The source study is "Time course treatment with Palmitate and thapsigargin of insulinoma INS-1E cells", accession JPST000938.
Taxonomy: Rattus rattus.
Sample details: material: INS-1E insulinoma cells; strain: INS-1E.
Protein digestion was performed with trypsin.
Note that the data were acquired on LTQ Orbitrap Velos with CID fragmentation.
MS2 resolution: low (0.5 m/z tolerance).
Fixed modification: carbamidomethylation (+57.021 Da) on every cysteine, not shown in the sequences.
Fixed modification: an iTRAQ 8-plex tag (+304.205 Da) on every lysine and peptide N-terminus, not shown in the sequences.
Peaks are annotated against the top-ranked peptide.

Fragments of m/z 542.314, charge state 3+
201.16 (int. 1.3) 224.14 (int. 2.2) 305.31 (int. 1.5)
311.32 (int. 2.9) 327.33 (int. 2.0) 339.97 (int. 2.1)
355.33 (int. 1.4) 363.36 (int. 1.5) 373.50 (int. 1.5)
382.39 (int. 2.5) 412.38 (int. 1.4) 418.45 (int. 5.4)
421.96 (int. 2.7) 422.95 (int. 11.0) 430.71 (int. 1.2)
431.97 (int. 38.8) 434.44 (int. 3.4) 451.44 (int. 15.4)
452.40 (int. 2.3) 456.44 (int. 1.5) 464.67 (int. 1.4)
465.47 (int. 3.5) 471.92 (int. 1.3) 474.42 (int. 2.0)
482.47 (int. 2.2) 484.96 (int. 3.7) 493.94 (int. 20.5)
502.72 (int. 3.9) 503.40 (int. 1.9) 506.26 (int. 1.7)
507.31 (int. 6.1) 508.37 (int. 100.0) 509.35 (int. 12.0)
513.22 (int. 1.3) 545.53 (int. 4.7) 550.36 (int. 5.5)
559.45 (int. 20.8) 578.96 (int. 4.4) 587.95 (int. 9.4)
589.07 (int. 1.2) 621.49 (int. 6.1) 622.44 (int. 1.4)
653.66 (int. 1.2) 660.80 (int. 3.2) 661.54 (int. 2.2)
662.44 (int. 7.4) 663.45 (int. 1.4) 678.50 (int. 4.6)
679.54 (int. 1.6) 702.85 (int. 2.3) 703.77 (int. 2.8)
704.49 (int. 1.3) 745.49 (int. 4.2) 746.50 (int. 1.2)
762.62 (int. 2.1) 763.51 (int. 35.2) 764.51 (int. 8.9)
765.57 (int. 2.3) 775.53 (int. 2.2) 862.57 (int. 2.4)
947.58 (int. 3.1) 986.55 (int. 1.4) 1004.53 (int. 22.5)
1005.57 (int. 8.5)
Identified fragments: y1 +K (451.44), y2 +G (508.37), y3 +I (621.49), y3^2 (311.32), y4 +G (678.50), y4^2 (339.97), y6 +PS (862.57), y6^2 (431.97), y7^2 +T (482.47), b1 +L (418.45), b3 +DE (662.44), b4 +T (763.51), b6 +PS (947.58), b7 +G (1004.53), b8^2 +I (559.45), b9^2 +G (587.95), y1-NH3 (434.44), y4-NH3 (661.54), y6-H2O^2 (422.95), b4-H2O (745.49), b7-H2O^2 (493.94), b8-H2O^2 (550.36), b9-H2O^2 (578.96), y1 isotope (452.40), y2 isotope (509.35), y3 isotope (622.44), b3 isotope (663.45), y4 isotope (679.54), b4-H2O isotope (746.50), b4 isotope (764.51), b7 isotope (1005.57)
Peptide candidates:
#1 LDETPSGIGK, 99%
Molecular formula: C57[13C]14H121N17[15N]2O23; Cleavages seen: 7 of 9; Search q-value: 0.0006; Stretches of unproven order: D2-E3, P5-S6